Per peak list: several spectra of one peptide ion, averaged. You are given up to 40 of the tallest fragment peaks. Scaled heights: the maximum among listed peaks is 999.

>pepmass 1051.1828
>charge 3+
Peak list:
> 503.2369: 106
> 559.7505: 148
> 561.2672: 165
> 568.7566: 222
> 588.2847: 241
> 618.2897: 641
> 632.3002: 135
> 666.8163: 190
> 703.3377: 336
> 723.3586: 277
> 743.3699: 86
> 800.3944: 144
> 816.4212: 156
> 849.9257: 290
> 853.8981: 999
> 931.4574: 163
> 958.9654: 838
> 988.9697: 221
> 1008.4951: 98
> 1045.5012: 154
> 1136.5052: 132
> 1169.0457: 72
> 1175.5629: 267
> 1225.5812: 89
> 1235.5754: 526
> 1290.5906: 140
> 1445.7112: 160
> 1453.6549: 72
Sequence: QLRPYMESMVPLPGVYDPDFIAANQGSR
How sure: good
Modifications: none
Elemental formula: C140H215N37O42S2
Calculated mass: 3150.5267 Da
Explained intensity: 97%
Backbone bonds with an ion: 13 of 27
Matched peaks: {"561.2672": "y5", "632.3002": "y6", "703.3377": "y7", "816.4212": "y8", "1175.5629": "y11", "588.2847": "y11^2+", "1290.5906": "y12", "1453.6549": "y13", "853.8981": "y16^2+", "958.9654": "y18^2+", "1008.4951": "y19^2+", "503.2369": "b8^2+", "1136.5052": "b9", "568.7566": "b9^2+", "1235.5754": "b10", "618.2897": "b10^2+", "666.8163": "b11^2+", "1445.7112": "b12", "723.3586": "b12^2+", "800.3944": "b14^2+", "849.9257": "b15^2+", "931.4574": "b16^2+", "988.9697": "b17^2+", "559.7505": "b9-H2O^2+", "1045.5012": "p-NH3^3+"}

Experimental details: Source species: Zea mays. Fragmentation = CID.